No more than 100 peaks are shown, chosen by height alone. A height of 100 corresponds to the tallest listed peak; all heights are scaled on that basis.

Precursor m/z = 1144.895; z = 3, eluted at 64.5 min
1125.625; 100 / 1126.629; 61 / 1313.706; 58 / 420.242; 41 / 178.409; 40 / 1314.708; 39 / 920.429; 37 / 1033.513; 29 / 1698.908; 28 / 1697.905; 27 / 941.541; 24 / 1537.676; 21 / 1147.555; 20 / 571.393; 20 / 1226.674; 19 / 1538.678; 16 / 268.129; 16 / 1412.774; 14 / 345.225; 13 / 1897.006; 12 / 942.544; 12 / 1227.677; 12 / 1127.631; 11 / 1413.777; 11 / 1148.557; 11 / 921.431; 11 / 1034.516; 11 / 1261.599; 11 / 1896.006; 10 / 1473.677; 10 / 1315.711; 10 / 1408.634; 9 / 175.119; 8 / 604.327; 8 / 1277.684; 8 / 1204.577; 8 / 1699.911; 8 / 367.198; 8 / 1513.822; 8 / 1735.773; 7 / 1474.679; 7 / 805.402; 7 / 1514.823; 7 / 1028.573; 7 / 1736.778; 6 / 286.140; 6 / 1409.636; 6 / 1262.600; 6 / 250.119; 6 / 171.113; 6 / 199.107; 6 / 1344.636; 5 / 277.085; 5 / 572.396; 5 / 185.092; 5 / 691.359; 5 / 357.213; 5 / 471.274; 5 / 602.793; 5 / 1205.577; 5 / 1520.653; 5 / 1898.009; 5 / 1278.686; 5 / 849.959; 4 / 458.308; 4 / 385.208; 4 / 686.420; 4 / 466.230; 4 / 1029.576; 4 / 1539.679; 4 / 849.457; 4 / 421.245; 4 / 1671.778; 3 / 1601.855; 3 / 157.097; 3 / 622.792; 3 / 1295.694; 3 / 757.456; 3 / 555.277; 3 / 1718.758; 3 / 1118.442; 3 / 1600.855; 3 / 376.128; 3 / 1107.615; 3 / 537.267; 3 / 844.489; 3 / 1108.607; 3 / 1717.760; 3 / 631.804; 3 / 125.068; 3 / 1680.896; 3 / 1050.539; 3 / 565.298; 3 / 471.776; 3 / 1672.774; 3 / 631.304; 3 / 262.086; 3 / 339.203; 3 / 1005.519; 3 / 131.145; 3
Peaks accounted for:
y1 +R	175.119
y3 +GL	345.225
y4 +L	458.308
y5 +L	571.393
y6 +D	686.420
y7 +A	757.456
y8 +S	844.489
y9 +P	941.541
y9²⁺	471.274
y10 +S	1028.573
y11 +P	1125.625
y12 +T	1226.674
y13 +S	1313.706
y14 +V	1412.774
y15 +T	1513.822
y16 +S	1600.855
y17 +P	1697.905
y17²⁺	849.457
y19 +PT	1896.006
b1 +(+304.21)-D	420.242
b3 +PS	604.327
b4 +S	691.359
b5 +N	805.402
b6 +D	920.429
b7 +I	1033.513
b8 +N	1147.555
b9 +G	1204.577
b10 +G	1261.599
b11 +M(+15.99)	1408.634
b12 +E	1537.676
b14 +PT	1735.773
y11-H2O	1107.615
y13-H2O	1295.694
b11-CH4SO	1344.636
b12-CH4SO	1473.677
b12-NH3	1520.653
b14-CH4SO	1671.778
b14-H2O	1717.760
a7	1005.519
int(PS-CO)	157.097
int(LG)	171.113
int(PS)	185.092
int(PT)	199.107
int(GGM(+15.99))	262.086
int(TPS-H2O)	268.129
int(M(+15.99)E)	277.085
int(TPS)	286.140
int(NGGM(+15.99))	376.128
int(PSTV)	385.208
tag reporter	131.145
b1 isotope	421.245
y9²⁺ isotope	471.776
y5 isotope	572.396
y17²⁺ isotope	849.959
b6 isotope	921.431
y9 isotope	942.544
y10 isotope	1029.576
b7 isotope	1034.516
y11 isotope	1126.629
y11 2nd isotope	1127.631
b8 isotope	1148.557
b9 isotope	1205.577
y12 isotope	1227.677
b10 isotope	1262.600
y13 isotope	1314.708
y13 2nd isotope	1315.711
b11 isotope	1409.636
y14 isotope	1413.777
b12-CH4SO isotope	1474.679
y15 isotope	1514.823
b12 isotope	1538.678
b12 2nd isotope	1539.679
y16 isotope	1601.855
b14-CH4SO isotope	1672.774
y17 isotope	1698.908
y17 2nd isotope	1699.911
b14-H2O isotope	1718.758
b14 isotope	1736.778
y19 isotope	1897.006
y19 2nd isotope	1898.009
Match: (+304.21)-DPSSNDINGGM(+15.99)EPTPSTVSTPSPSADLLGLR
Certainty: 99%
PTMs: a TMTpro tag on the N-terminus and oxidation on M11; Explained intensity: 89%; Species: Homo sapiens; Observed mass: 3431.663 Da

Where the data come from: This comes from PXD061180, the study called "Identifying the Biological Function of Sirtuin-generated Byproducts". Sample from Homo sapiens. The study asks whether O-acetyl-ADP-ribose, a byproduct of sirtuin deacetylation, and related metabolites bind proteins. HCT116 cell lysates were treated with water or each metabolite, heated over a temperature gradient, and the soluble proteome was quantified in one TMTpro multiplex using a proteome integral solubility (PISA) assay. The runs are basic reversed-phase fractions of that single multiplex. Experimental condition: strain: HCT116; material: cell lysate; extract: soluble fraction after 48-58 °C heat gradient; multiplexed treatments: water control, O-acetyl-ADP-ribose, ADP-ribose, nicotinamide, NAD, AMP (1 mM each). The protein sample was treated with trypsin for digestion. Instrument: Orbitrap Fusion Lumos (fragmentation by HCD).